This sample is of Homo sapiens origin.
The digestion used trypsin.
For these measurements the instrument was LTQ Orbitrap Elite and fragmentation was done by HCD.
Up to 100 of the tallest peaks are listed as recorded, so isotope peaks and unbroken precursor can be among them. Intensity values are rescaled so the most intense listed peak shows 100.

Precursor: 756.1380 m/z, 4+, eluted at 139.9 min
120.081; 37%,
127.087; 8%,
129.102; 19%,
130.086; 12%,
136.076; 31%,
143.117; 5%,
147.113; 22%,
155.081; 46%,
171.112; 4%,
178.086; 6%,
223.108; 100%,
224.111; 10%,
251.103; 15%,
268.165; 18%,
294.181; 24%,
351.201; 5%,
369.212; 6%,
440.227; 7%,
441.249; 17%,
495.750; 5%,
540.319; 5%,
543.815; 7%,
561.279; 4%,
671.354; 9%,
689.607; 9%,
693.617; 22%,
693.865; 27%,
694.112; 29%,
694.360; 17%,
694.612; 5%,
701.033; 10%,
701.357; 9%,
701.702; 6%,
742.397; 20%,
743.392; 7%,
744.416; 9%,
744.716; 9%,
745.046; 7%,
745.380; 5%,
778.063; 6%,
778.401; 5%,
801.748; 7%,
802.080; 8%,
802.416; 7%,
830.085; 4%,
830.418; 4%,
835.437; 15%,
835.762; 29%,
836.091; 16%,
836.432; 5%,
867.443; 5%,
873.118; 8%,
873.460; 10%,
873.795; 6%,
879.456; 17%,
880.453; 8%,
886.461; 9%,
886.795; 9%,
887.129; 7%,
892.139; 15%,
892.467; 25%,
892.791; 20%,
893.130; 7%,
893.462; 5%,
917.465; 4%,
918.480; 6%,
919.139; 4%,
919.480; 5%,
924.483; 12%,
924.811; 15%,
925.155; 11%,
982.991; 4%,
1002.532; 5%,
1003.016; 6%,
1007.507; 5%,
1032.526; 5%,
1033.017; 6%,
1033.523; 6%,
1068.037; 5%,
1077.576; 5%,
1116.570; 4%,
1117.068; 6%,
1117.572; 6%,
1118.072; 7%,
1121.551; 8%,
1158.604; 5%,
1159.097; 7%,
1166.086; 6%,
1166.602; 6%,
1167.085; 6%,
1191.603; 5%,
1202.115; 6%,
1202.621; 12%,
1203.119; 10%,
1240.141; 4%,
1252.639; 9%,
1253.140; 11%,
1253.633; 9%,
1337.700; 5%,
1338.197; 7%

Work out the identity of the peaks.
147.113 [y1 +K], 294.181 [y2 +F], 441.249 [y3 +F], 540.319 [y4 +V], 671.354 [y5 +M], 742.397 [y6 +A], 879.456 [y7 +H], 440.227 [y7²⁺], 1007.507 [y8 +Q], 1121.551 [y9 +N], 561.279 [y9²⁺], 1158.604 [y19²⁺], 1202.115 [y20²⁺ +S], 801.748 [y20³⁺], 1252.639 [y21²⁺ +T], 835.437 [y21³⁺], 873.118 [y22³⁺ +L], 1337.700 [y23²⁺ +G], 892.139 [y23³⁺], 924.483 [y24³⁺ +P], 693.617 [y24⁴⁺], 251.103 [b2 +SY], 129.102 [y1-H2O], 130.086 [y1-NH3], 495.750 [y8-NH3²⁺], 223.108 [a2], 127.087 [internal PG-CO], 143.117 [internal GL-CO], 155.081 [internal PG], 171.112 [internal GL], 268.165 [internal PGL], 369.212 [internal PGLT], 120.081 [Imm-F], 136.076 [Imm-Y], 224.111 [a2 isotope], 693.865 [y24⁴⁺ isotope], 694.112 [y24⁴⁺ 2nd isotope], 694.360 [y24⁴⁺ 3rd isotope], 802.080 [y20³⁺ isotope], 802.416 [y20³⁺ 2nd isotope], 880.453 [y7 isotope], 892.467 [y23³⁺ isotope], 924.811 [y24³⁺ isotope], 1159.097 [y19²⁺ isotope], 1202.621 [y20²⁺ isotope], 1203.119 [y20²⁺ 2nd isotope], 1253.140 [y21²⁺ isotope], 1253.633 [y21²⁺ 2nd isotope], 1338.197 [y23²⁺ isotope]

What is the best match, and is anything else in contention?
SYPGLTSYLVRVVSTNYNQHAMVFFK [high]